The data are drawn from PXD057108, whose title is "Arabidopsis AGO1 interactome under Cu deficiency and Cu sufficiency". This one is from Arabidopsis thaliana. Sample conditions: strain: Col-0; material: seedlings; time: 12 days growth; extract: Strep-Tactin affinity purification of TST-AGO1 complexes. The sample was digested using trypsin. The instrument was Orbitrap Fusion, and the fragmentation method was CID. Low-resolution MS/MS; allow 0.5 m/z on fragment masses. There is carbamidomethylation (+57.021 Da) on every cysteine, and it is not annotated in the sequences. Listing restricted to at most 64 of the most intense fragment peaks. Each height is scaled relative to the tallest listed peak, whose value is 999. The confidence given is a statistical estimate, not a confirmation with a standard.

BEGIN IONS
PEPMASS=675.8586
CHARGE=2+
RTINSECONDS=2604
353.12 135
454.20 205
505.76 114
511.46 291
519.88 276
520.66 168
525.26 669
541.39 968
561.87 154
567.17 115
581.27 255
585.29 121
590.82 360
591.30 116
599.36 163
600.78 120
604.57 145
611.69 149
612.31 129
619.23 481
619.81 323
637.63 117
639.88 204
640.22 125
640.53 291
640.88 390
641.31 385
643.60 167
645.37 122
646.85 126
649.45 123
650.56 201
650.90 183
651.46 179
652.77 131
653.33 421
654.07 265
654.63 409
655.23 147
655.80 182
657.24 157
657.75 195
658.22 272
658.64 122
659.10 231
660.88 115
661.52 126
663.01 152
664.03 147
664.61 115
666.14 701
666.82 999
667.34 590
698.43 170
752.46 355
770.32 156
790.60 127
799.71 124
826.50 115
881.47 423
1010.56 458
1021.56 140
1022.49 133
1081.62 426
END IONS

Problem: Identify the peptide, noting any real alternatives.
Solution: LGVAEEVKACFK
How sure: firm, 99%

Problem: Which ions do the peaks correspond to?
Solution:
- 454.20: y3
- 525.26: y4
- 653.33: y5
- 752.46: y6
- 881.47: y7
- 1010.56: y8
- 505.76: y8^2
- 1081.62: y9
- 541.39: y9^2
- 590.82: y10^2
- 619.23: y11^2
- 599.36: b6
- 698.43: b7
- 826.50: b8
- 581.27: b6-H2O
- 666.82: precursor-H2O^2

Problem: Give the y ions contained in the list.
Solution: y3, y4, y5, y6, y7, y8, y9, y10 and y11.